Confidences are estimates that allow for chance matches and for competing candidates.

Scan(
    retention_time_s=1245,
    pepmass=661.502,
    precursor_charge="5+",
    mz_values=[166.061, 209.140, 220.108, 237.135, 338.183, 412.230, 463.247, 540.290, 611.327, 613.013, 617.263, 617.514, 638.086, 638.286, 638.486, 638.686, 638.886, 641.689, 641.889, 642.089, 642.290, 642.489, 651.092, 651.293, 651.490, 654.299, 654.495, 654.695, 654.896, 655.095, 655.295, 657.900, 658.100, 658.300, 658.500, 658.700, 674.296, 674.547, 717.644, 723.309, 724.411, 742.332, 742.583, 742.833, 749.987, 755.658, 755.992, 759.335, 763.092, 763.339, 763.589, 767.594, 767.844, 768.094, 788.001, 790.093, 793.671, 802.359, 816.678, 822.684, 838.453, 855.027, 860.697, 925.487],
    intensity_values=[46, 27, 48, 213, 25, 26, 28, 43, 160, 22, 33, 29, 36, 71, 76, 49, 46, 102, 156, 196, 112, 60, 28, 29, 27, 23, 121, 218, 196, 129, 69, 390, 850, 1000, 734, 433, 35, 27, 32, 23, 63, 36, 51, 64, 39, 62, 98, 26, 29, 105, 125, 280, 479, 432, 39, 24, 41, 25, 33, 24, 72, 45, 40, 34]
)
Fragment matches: 412.230 (y3); 540.290 (y4); 611.327 (y5); 724.411 (y6); 838.453 (y7); 925.487 (y8); 463.247 (y8^2); 641.689 (y27^5); 237.135 (b2); 338.183 (b3); 723.309 (b12^2); 717.644 (b18^3); 755.658 (b19^3); 793.671 (b20^3); 822.684 (b21^3); 860.697 (b22^3); 209.140 (a2); 657.900 (prec-H2O^5); 658.100 (prec-NH3^5); 641.889 (y27^5+i); 642.089 (y27^5+2i); 642.290 (y27^5+3i); 658.300 (prec-NH3^5+i); 658.500 (prec-NH3^5+2i); 658.700 (prec-NH3^5+3i); 755.992 (b19^3+i)
Sequences that fit:
  VHTGERPYEC(+57.02)SEC(+57.02)GRAFNNNSNLAQHQK [0.90]
PTMs: carbamidomethylation on C10 and carbamidomethylation on C13
Chemical formula: C135H207N47O47S2
Bonds covered: 12 of 27
Precursor neutral mass: 3302.474 Da

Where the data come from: The sample: run type: standard. Spectra were acquired by HCD fragmentation. Source: synthetic peptides.